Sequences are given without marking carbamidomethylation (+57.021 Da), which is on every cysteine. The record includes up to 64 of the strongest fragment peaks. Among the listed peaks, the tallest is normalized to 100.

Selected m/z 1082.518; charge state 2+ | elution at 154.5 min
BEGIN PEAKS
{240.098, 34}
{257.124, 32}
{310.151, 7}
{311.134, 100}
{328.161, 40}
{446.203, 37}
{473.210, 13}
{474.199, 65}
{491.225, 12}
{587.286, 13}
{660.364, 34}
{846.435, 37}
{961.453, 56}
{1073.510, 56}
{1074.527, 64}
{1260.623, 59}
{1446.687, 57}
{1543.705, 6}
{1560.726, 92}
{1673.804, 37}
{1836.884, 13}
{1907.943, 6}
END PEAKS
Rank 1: QQAYINGEWLDADNGQTIK
Reliability: 99%
Elemental formula: C94H142N26O33
Theoretical neutral mass: 2163.0233 Da
Explained intensity: 96%
Bond coverage: 10 of 18
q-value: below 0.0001
Measured neutral mass: 2163.021 Da
Peak identities: b(2)-NH3 = 240.10, b(2) = 257.12, b(3)-H2O = 310.15, b(3)-NH3 = 311.13, b(3) = 328.16, b(4)-H2O = 473.21, b(4)-NH3 = 474.20, b(4) = 491.23, b(5)-NH3 = 587.29, y(6) = 660.36, y(8) = 846.44, y(9) = 961.45, precursor-H2O^2 = 1073.51, y(10) = 1074.53, y(11) = 1260.62, y(13) = 1446.69, y(14)-NH3 = 1543.71, y(14) = 1560.73, y(15) = 1673.80, y(16) = 1836.88, y(17) = 1907.94

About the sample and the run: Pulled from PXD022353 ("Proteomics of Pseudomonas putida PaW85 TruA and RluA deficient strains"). The sample comes from Pseudomonas putida KT2440. The sample: strain: PaW85 (KT2440 isogenic); material: whole cells; genotype: wild type; medium: M9 glucose + casamino acids; time: mid-log phase. Proteins were digested with trypsin. The mass spectrometer was LTQ Orbitrap XL.